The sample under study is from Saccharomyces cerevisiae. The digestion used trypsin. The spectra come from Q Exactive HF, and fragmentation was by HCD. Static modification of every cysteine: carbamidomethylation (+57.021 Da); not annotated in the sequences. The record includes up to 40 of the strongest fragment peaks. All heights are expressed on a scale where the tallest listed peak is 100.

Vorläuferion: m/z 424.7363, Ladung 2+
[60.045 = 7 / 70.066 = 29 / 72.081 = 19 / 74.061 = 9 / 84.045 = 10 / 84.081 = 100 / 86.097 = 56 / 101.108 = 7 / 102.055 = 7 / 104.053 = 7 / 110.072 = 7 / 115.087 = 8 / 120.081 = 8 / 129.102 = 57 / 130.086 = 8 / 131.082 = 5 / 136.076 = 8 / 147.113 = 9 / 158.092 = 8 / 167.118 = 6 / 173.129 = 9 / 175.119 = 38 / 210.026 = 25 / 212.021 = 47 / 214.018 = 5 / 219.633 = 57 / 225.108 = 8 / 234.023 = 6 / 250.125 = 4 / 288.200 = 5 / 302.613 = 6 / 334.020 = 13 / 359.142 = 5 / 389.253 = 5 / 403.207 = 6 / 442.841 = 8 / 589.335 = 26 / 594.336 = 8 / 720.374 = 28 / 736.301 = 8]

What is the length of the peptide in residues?
Number of residues: 7.

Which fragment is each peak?
imm T 74.061 | imm E-H2O 84.045 | imm K-NH3 84.081 | imm L/I 86.097 | a1+ 101.108 | imm E 102.055 | imm M 104.053 | y1-NH3+ 158.092 | y1+ 175.119 | y2+ 288.200 | y3+ 389.253 | y5+ 589.335 | y6+ 720.374

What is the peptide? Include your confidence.
KMAETLR, probability 0.99

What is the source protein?
Translation initiation factor eIF2B subunit delta (GCD2, P12754), residues 439 to 445.

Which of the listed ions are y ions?
y1, y2, y3, y5 and y6.